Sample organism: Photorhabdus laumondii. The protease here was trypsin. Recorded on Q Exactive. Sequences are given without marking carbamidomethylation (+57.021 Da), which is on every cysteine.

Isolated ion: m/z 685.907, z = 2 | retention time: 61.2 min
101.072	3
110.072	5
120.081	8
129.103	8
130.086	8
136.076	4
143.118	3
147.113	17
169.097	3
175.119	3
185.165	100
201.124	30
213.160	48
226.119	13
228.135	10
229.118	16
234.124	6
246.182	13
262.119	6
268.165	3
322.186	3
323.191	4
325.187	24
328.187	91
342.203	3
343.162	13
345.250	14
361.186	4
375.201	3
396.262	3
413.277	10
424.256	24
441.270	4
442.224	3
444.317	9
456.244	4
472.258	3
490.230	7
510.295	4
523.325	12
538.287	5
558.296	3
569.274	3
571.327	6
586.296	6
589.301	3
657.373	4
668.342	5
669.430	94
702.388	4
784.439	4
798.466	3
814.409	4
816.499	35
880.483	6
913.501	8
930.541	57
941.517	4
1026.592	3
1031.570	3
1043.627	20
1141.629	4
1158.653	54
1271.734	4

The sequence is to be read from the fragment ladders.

Precursor: m/z 685.907; charge: 2+; neutral mass: 1369.799 Da.

The y ions, taken from the C-terminus, build up from water plus a proton (19.018):
y1 147.113: +128.095 = K
y2 246.182: +99.069 = V
y3 345.250: +99.068 = V
y4 444.317: +99.067 = V
y6 669.430: +225.113 = a gap that fits P + Q (order open)
y7 816.499: +147.069 = F
y8 930.541: +114.042 = N
y9 1043.627: +113.086 = L/I
y10 1158.653: +115.026 = D
y11 1271.734: +113.081 = L/I
Final y -> MH+: 99.07 = V

Reading the b ions from the N-terminus, with a proton (1.007) as the start:
b2 213.160: +212.153 = a gap that fits L/I + V (order open)
b3 328.187: +115.027 = D
b4 441.270: +113.083 = L/I
b6 702.388: +261.118 = a gap that fits F + N (order open)

Together the steps give VLDLNF<gap 225.113>VVVK, with each open stretch written as its mass. I and L are not distinguished.

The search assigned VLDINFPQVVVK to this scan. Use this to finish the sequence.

- PQ: calculated 225.111, observed 225.113
Calculated mass 1369.797 Da; observed 1369.799 Da.

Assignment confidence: high
Peak identities:
ion	m/z
y1+	147.11
y2+	246.18
y3+	345.25
y4+	444.32
y6+	669.43
y7+	816.50
y8+	930.54
y9+	1043.63
y10+	1158.65
y11+	1271.73
b2+	213.16
b3+	328.19
b4+	441.27
b6+	702.39
y1-H2O+	129.10
y1-NH3+	130.09
y10-NH3+	1141.63
b5-NH3+	538.29
a2+	185.17
a4+	413.28
int LD-CO	201.12
int PQ	226.12
int IN	228.14
int LD	229.12
int NF-CO	234.12
int NF	262.12
int PQV	325.19
int LDI	342.20
int DIN	343.16
int INF	375.20
int PQVV	424.26
int LDIN	456.24
int INFP	472.26
int DINF	490.23
int PQVVV	523.33
imm(Q)	101.07
imm(F)	120.08